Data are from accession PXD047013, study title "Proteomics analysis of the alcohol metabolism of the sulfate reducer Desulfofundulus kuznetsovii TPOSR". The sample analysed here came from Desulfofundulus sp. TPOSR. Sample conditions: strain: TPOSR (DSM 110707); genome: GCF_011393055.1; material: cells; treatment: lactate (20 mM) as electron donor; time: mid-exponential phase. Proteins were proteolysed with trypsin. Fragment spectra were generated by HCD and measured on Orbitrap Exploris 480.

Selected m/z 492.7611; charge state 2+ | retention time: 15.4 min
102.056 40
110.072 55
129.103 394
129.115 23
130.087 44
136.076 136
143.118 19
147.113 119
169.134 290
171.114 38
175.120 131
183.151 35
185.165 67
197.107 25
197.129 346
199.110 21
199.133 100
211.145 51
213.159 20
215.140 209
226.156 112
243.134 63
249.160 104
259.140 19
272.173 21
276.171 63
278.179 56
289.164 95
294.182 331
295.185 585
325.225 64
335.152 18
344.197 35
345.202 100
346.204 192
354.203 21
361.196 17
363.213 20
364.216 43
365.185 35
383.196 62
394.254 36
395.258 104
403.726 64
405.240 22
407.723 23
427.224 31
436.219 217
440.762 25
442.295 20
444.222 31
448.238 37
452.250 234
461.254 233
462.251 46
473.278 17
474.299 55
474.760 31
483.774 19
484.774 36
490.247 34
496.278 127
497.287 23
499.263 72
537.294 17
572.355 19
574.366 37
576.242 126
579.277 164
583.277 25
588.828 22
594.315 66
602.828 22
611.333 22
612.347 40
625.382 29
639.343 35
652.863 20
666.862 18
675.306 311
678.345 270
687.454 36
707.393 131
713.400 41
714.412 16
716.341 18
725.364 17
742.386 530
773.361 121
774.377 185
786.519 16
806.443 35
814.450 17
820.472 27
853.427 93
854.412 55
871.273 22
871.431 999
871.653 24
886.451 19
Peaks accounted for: 175.120 = y_1 +R; 289.164 = y_2 +N; 576.242 = y_5 +DGD; 675.306 = y_6 +V; 774.377 = y_7 +V; 871.431 = y_8 +P; 436.219 = y_8 2+; 211.145 = b_2 +IP; 853.427 = y_8-H2O; 854.412 = y_8-NH3; 678.345 = b_7-H2O; 183.151 = a_2; 583.277 = internal PVVDGD; 129.115 = imm R
Match: IPVVDGDNR (confidence 99%)
Mods: none | Formula: C41H69N13O15 | Calculated monoisotopic mass: 983.5036 Da | Precursor error: +4.1 ppm | Share of listed intensity explained: 28% | Source protein: CBS domain-containing protein (GFC01_14550, A0A6N7IVI6) | Protein positions: 178-186 | Order not fixed by the main ion series: D5-D7